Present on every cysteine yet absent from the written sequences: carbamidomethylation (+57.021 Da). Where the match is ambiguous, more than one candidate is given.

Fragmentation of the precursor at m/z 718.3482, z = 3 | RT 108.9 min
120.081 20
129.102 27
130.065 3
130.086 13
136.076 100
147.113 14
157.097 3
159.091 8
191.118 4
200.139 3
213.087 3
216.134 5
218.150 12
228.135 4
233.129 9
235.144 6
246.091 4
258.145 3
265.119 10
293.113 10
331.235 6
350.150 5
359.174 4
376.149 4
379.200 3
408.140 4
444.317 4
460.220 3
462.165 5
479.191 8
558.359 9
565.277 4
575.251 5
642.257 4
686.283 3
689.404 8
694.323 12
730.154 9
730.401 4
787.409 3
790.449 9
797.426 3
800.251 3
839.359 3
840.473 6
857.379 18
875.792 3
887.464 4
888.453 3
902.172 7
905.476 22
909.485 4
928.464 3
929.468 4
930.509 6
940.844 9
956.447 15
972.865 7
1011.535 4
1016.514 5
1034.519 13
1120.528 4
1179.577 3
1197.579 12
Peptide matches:
  SKYWEYVYEDTMNLIAK [near certain, 99%]
Molecular formula: C100H145N21O30S; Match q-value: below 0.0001; Protein: Citrate synthase (LOC113496076, A0A7E5VS57); Location: 194-210; Measured neutral mass: 2152.023 Da; Residues the ladder does not order: S1-K2
Peak identities:
120.081 20 unknown
129.102 27 y1-H2O
130.065 3 unknown
130.086 13 y1-NH3
136.076 100 immonium Y
147.113 14 y1
157.097 3 unknown
159.091 8 immonium W
191.118 4 unknown
200.139 3 y2-H2O
213.087 3 unknown
216.134 5 b2
218.150 12 y2
228.135 4 int(NL)
233.129 9 unknown
235.144 6 unknown
246.091 4 int(MN)
258.145 3 unknown
265.119 10 int(EY-CO)
293.113 10 int(EY)
331.235 6 y3
350.150 5 int(YW)
359.174 4 int(MNL)
376.149 4 unknown
379.200 3 b3
408.140 4 int(YED)
444.317 4 y4
460.220 3 int(TMNL)
462.165 5 int(DTMN)
479.191 8 int(YWE)
558.359 9 y5
565.277 4 b4
575.251 5 unknown
642.257 4 int(YWEY)
686.283 3 unknown
689.404 8 y6
694.323 12 b5
730.154 9 unknown
730.401 4 unknown
787.409 3 unknown
790.449 9 y7
797.426 3 unknown
800.251 3 unknown
839.359 3 unknown
840.473 6 unknown
857.379 18 b6
875.792 3 unknown
887.464 4 y8-H2O
888.453 3 y8-NH3
902.172 7 unknown
905.476 22 y8
909.485 4 unknown
928.464 3 unknown
929.468 4 unknown
930.509 6 unknown
940.844 9 unknown
956.447 15 b7
972.865 7 unknown
1011.535 4 unknown
1016.514 5 y9-H2O
1034.519 13 y9
1120.528 4 unknown
1179.577 3 y10-H2O
1197.579 12 y10

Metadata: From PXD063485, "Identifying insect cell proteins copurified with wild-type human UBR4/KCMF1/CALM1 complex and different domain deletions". Sample from Trichoplusia ni. The sample: strain: High Five cells; material: purified recombinant human UBR4/KCMF1/CALM1 complex with copurified insect proteins; extract: HisTrap affinity and size-exclusion purification. The proteins underwent trypsin digestion. Fragmentation: HCD; instrument: Orbitrap Exploris 480.